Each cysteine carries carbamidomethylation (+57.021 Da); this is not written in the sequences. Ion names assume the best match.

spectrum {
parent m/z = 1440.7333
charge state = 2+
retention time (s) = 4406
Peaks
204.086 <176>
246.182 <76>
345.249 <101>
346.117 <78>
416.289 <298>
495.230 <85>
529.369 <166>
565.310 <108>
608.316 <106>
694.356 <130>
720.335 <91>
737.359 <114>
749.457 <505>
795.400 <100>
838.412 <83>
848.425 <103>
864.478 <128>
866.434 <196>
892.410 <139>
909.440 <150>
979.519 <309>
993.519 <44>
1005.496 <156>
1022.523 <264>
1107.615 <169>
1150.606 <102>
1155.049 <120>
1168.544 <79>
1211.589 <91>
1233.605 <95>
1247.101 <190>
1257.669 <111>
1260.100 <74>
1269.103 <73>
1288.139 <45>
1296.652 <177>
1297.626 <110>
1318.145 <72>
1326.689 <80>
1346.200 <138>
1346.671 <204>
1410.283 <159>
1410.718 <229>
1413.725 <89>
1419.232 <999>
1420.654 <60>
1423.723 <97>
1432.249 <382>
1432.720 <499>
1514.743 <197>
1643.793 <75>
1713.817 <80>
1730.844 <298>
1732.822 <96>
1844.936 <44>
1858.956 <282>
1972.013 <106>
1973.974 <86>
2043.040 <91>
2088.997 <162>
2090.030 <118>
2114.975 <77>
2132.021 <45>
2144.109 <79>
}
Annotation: 246.182 is y(2); 345.249 is y(3); 416.289 is y(4); 529.369 is y(5); 749.457 is y(7); 864.478 is y(8); 993.519 is y(9); 1326.689 is y(12); 1413.725 is y(13); 1643.793 is y(15); 1730.844 is y(16); 1858.956 is y(17); 1972.013 is y(18); 2043.040 is y(19); 2144.109 is y(20); 495.230 is b(4); 608.316 is b(5); 737.359 is b(6); 838.412 is b(7); 909.440 is b(8); 1022.523 is b(9); 1150.606 is b(10); 2132.021 is b(19); 1318.145 is b(24)(2+); 1713.817 is y(16)-NH3; 720.335 is b(6)-NH3; 892.410 is b(8)-NH3; 1005.496 is b(9)-NH3; 2114.975 is b(19)-NH3; 1260.100 is b(23)-NH3(2+); 1432.249 is precursor-NH3(2+)
Assignment: HGK[+43.0058]EIETAIKSETSGYLEDGYLAVVK - likely, 70%; [+43.0058]-HGKEIETAIKSETSGYLEDGYLAVVK - unlikely, 20%
Neutral mass: 2879.452 Da

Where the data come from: The material is from Dreissena polymorpha. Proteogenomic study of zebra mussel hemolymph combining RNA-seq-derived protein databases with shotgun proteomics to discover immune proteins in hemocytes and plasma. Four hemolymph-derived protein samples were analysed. Proteins were proteolysed with trypsin. The peptides were measured on Q Exactive.